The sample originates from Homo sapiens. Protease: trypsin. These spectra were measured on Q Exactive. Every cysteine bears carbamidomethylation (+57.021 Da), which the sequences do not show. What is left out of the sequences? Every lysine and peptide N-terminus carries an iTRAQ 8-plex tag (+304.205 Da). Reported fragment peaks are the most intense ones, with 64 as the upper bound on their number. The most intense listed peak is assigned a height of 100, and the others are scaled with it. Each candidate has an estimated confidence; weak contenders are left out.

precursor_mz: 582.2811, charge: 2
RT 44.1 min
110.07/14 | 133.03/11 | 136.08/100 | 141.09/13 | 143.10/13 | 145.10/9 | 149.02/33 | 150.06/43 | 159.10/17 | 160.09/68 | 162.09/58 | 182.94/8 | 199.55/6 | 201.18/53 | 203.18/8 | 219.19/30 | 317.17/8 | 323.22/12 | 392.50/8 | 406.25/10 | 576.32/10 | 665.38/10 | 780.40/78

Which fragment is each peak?
* 150.06 = y1 +M
* 406.25 = b1 +T
* 665.38 = b4 +STA
* 780.40 = b5 +D
* 576.32 = b3-H2O
* 136.08 = immonium Y

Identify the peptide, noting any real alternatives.
TSTADYAM
Confidence: 98%
Alternative assignments: none close